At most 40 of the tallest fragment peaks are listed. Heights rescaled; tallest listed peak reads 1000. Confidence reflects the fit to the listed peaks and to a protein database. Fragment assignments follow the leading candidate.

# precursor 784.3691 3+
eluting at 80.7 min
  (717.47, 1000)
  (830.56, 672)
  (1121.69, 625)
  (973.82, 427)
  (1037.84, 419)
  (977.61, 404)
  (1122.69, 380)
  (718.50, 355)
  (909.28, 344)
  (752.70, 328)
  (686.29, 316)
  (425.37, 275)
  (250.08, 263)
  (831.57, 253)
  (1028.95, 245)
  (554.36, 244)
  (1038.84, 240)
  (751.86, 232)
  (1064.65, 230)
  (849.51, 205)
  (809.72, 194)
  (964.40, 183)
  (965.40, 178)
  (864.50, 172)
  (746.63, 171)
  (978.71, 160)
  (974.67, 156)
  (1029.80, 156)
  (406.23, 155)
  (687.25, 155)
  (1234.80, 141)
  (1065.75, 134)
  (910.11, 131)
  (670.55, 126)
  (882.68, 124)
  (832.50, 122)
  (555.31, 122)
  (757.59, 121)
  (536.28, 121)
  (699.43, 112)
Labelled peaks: nothing assigned
Rank 1: none found

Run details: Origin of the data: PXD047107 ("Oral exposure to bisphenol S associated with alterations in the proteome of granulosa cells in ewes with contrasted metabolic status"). Biological source: Ovis aries. Protease used: trypsin. Note that the instrument was LTQ Orbitrap Velos. Low-resolution MS/MS; allow 0.5 m/z on fragment masses.